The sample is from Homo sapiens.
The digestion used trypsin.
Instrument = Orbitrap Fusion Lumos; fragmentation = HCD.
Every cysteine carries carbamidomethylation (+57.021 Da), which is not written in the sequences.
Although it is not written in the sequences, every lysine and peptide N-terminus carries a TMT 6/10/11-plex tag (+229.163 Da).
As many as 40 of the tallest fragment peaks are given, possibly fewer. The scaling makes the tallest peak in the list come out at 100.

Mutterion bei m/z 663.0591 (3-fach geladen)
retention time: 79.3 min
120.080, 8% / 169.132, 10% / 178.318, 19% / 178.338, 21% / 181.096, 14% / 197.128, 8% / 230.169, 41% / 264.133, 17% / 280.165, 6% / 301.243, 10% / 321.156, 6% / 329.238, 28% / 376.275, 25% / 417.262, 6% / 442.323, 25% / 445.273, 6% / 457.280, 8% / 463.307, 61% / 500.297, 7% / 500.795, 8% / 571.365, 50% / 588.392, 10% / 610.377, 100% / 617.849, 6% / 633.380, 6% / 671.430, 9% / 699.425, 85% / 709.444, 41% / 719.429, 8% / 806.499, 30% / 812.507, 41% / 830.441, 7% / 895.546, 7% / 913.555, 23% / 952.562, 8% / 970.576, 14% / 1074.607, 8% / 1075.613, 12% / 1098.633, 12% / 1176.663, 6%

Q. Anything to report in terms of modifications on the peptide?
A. Yes (dehydration on T9).

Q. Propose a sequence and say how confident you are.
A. VLEQLTGQT[Dehydrated]PVFSK - 90%

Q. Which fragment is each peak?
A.
610.377 y3
699.425 b4
463.307 y2
571.365 b3
230.169 intact tag
812.507 b5
709.444 y4
806.499 y5
329.238 b1
376.275 y1
442.323 b2
913.555 b6
181.096 T[Dehydrated]P internal
970.576 b7
1098.633 b8
169.132 PV-CO internal
301.243 a1
671.430 a4
120.080 Imm-F
197.128 PV internal
1074.607 y8
500.795 y7-H2O^2+ isotope
952.562 b7-H2O
500.297 y7-H2O^2+
895.546 b6-H2O
445.273 y6^2+
280.165 T[Dehydrated]PV internal